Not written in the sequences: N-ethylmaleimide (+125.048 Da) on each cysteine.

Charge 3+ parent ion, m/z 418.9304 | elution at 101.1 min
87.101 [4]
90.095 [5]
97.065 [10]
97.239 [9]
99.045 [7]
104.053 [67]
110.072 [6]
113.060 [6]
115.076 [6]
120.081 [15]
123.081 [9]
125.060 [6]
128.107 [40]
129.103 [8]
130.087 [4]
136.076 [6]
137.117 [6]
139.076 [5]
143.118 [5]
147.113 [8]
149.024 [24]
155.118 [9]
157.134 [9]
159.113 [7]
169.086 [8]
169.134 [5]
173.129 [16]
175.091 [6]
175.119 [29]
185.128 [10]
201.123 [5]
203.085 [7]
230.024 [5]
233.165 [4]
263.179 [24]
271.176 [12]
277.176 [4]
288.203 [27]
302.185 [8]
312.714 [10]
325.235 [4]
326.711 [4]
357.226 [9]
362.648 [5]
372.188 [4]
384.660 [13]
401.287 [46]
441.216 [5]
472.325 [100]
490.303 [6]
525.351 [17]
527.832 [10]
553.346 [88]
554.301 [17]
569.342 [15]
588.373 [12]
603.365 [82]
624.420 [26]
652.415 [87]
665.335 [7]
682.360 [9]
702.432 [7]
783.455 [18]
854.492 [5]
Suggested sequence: SLRPVVMAILR [99%]
Molecular formula: C56H103N17O13S; Precursor mass error: +4.1 ppm; Intensity explained: 66%; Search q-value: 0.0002; Taxon: Drosophila melanogaster; Residues the ladder does not order: S1-L2, P4-V5
Interpreted peaks: 104.053 (immonium M), 157.134 (internal-AI-CO), 173.129 (a_2+), 175.091 (internal-MA-CO), 175.119 (y_1+), 185.128 (internal-AI), 201.123 (b_2+), 203.085 (internal-MA), 271.176 (y_2-NH3+), 277.176 (b_5++), 288.203 (y_2+), 302.185 (y_5++), 326.711 (b_6++), 357.226 (b_3+), 401.287 (y_3+), 472.325 (y_4+), 525.351 (a_5+), 527.832 (y_9++), 553.346 (b_5+), 603.365 (y_5+), 624.420 (a_6+), 652.415 (b_6+), 702.432 (y_6+), 783.455 (b_7+), 854.492 (b_8+)

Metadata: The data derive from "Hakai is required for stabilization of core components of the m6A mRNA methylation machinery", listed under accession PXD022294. Sample organism: Drosophila melanogaster. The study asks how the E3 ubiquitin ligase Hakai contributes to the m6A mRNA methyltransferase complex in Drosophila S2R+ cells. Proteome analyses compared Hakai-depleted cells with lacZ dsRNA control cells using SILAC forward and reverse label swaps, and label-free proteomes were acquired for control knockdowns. Sample details: strain: S2R+; material: cells; silac mix: Hakai knockdown (heavy) vs lacZ control knockdown (light), forward. Proteins were cut into peptides with trypsin. Precursors were fragmented using HCD; instrument: Q Exactive Plus.